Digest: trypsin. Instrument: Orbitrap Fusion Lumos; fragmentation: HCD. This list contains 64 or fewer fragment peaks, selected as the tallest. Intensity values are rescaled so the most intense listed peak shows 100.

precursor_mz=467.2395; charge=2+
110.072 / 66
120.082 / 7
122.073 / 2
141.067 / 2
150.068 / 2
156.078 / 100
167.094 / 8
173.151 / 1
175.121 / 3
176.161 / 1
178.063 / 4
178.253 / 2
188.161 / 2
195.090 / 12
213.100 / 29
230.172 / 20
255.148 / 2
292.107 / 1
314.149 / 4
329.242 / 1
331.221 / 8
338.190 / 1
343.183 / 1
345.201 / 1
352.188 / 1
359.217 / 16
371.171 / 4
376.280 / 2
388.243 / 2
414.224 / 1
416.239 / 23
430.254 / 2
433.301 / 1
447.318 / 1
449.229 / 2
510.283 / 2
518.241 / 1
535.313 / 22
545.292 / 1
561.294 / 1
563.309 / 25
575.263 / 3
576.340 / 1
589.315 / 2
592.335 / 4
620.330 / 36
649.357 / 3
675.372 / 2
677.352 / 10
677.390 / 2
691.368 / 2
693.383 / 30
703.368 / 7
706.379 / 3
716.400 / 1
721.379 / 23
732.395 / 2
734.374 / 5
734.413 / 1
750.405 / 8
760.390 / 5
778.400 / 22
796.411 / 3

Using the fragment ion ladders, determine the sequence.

With a charge of 2+, the precursor at m/z 467.2395 amounts to 932.464 Da as a neutral molecule.

y ions, from the C-terminus, starting at water plus a proton (19.018):
y1 156.078: +137.060 = H
y2 213.100: +57.022 = G
y3 314.149: +101.049 = T
y4 371.171: +57.022 = G
y5 518.241: +147.070 = F
y6 575.263: +57.022 = G
Interval from the last y ion to the full peptide (MH+): 358.21 = E with the terminal +229.16

Take a proton (1.007) as the start and read the b series from the N-terminus:
b1 359.217: +358.210 = E with the terminal +229.16
b2 416.239: +57.022 = G
b3 563.309: +147.070 = F
b4 620.330: +57.021 = G
b5 721.379: +101.049 = T
b6 778.400: +57.021 = G
Gap from the last b ion to MH+ - H2O: 137.06 = H

So the match is [TMT6plex]-EGFGTGH, and its mass works out to 932.455 Da.

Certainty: 0.99
Labelled peaks:
* 110.07 = H immonium
* 120.08 = F immonium
* 156.08 = y1
* 195.09 = y2-H2O
* 213.10 = y2
* 230.17 = tag ion
* 314.15 = y3
* 331.22 = a1
* 359.22 = b1
* 371.17 = y4
* 388.24 = a2
* 416.24 = b2
* 518.24 = y5
* 535.31 = a3
* 545.29 = b3-H2O
* 563.31 = b3
* 575.26 = y6
* 592.34 = a4
* 620.33 = b4
* 693.38 = a5
* 703.37 = b5-H2O
* 721.38 = b5
* 750.41 = a6
* 760.39 = b6-H2O
* 778.40 = b6